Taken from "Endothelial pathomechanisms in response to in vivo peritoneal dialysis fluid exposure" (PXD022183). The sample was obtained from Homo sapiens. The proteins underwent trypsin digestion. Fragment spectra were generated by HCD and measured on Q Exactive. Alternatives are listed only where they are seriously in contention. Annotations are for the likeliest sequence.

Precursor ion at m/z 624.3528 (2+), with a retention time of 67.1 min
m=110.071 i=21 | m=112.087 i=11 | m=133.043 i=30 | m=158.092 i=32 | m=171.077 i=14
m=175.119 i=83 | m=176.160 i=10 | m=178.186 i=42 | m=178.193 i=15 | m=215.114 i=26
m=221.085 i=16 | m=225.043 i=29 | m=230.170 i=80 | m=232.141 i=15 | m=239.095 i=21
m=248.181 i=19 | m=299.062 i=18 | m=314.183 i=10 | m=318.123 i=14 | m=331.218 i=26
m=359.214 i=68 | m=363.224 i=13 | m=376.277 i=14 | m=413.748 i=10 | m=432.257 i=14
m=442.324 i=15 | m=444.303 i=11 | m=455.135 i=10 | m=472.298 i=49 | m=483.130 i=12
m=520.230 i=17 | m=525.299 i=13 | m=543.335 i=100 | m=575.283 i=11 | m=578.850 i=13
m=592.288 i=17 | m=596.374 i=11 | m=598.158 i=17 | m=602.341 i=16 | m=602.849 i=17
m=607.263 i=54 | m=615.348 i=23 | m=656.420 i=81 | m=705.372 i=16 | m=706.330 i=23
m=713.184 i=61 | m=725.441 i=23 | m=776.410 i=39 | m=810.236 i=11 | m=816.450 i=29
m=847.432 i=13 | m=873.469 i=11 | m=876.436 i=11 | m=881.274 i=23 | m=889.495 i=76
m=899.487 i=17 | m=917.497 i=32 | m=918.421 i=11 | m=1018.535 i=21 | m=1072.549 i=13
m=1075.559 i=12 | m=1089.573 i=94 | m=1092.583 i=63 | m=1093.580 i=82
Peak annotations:
y1: 175.119
y2: 232.141
y4: 432.257
y5: 592.288
y6: 705.372
y7: 776.410
y8: 889.495
b1: 359.214
b2: 472.298
b3: 543.335
b4: 656.420
b5: 816.450
b6: 917.497
y1-17: 158.092
y2-17: 215.114
y3-17: 314.183
b6-18: 899.487
a1: 331.218
a2: 444.303
precursor-18^2+: 615.348
immonium R-17: 112.087
immonium C(cam): 133.043
intact tag: 230.170
Putative peptide: [TMT6plex]-ELAIC[Carbamidomethyl]TVGR
Certainty: very high
Alternatives: none
Mods: a TMT 6/10/11-plex tag on the N-terminus and carbamidomethylation on C5; Calculated mass: 1246.6906 Da; Precursor error: +0.3 ppm; Explained intensity: 49%; Bonds covered: 8 of 8; Protein: Serine/threonine-protein kinase mTOR (MTOR, P42345); Residues: 709-717; Neutral mass: 1246.691 Da; Residues whose order the peaks leave open: none